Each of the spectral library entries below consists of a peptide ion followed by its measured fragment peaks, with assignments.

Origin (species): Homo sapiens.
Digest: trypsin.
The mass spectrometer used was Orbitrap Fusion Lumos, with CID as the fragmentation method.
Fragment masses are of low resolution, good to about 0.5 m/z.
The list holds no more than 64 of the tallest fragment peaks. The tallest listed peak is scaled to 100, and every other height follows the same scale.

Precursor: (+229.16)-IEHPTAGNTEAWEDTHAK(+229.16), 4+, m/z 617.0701
    292.8	17
    343.3	39 b1
    376.4	26 y1
    395.3	23
    400.9	11 y5^2
    404.4	13 b5^2
    416.6	10
    430.8	16
    447.4	58 y2
    451.6	21
    452.5	17
    468.5	13 b7^2
    469.5	8
    472.4	20 b2
    492.8	12
    522.0	18
    525.4	12 b8^2
    548.0	15
    558.5	14 y7^2
    566.8	9
    581.4	18 a3
    584.7	26
    594.0	23 y8^2
    595.9	10
    596.7	48
    597.6	21
    601.3	12
    602.1	10
    603.5	8
    608.4	79
    609.4	100 b3
    610.4	13 b3+i
    631.4	9
    640.6	15 b10^2
    658.5	32 y9^2
    667.2	22
    668.0	20
    673.9	14
    676.0	22 b11^2
    678.0	18
    691.6	12
    697.6	9
    702.7	13
    703.6	16
    709.1	25 y10^2
    715.6	10
    721.7	15
    738.5	15
    739.2	14
    765.9	16 y11^2
    781.8	19
    782.7	28
    794.6	57 y12^2
    821.2	15
    830.1	81 y13^2
    833.7	10 b13^2
    880.6	24 y14^2
    882.1	37 b14-18^2
    885.5	32
    886.1	10
    891.2	33 b14^2
    929.6	9 y6
    932.4	9
    941.6	8 b15^2
Estimated confidence: near certain

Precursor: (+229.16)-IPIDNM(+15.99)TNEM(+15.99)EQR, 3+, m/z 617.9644
    230.2	3
    303.2	4 y2
    343.3	11 b1
    344.3	3
    376.3	6
    432.2	5 y3
    433.3	3
    447.4	3
    456.6	5
    462.4	5
    465.5	27 b6^2
    475.4	5
    485.4	3
    507.4	6
    516.1	7
    525.8	5
    527.1	7
    534.0	3
    535.9	6
    542.3	3
    553.5	5 b3
    554.5	4
    564.2	3
    575.6	7
    579.4	7 y4
    580.4	4
    582.3	3
    584.2	5
    585.4	10
    586.4	7
    591.2	20
    592.6	5
    593.3	4
    594.9	5
    597.1	17
    597.8	4
    600.7	29
    601.8	4
    603.4	3
    606.7	100
    609.4	14
    612.4	8
    637.7	6
    646.5	3
    650.6	3
    668.5	5 b4
    669.5	3
    702.6	4
    703.7	4
    708.4	4 y5
    709.4	4
    761.5	5
    766.9	3
    775.5	3
    782.6	5 b5
    783.5	5
    822.4	7 y6
    823.4	6
    831.2	3
    839.7	3
    893.6	3
    923.5	6 y7
    924.4	5
    930.6	3
Estimated confidence: near certain